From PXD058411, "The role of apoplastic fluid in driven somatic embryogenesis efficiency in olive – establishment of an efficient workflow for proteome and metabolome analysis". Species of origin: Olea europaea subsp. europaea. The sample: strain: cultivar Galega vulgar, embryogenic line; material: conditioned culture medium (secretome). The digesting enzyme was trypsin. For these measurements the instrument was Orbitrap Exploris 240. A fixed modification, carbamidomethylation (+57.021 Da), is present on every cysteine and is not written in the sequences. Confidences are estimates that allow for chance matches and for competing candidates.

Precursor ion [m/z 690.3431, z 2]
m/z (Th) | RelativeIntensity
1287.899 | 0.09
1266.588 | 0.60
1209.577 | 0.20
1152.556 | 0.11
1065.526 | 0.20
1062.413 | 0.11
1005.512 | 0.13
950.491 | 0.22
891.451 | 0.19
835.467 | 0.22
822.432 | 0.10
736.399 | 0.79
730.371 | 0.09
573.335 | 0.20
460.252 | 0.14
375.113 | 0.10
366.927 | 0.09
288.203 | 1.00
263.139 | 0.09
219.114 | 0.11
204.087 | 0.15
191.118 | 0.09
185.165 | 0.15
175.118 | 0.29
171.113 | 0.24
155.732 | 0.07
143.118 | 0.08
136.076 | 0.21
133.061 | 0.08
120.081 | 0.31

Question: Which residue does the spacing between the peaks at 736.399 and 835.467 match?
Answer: The spacing of 99.068 matches valine (V), whose residue mass is 99.068.

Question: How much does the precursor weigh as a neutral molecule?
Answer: The expression (m/z − 1.00728) × 2 evaluates to 1378.672 Da.

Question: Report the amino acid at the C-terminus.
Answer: Arginine, i.e. R.

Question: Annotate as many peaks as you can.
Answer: 136.076 [imm Y], 143.118 [a2], 171.113 [b2], 175.118 [y1], 263.139 [int(VY)], 288.203 [y2], 375.113 [int(GSDD)], 460.252 [y4], 573.335 [y5], 736.399 [y6], 835.467 [y7], 950.491 [y8], 1065.526 [y9], 1152.556 [y10], 1209.577 [y11], 1266.588 [y12]

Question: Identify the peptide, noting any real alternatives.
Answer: IGGSDDVYIGDIR (confidence 0.99)

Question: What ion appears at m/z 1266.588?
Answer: m/z: 1266.588 | Ion: y12 | Description: the last 12 residues (GGSDDVYIGDIR), charge 1+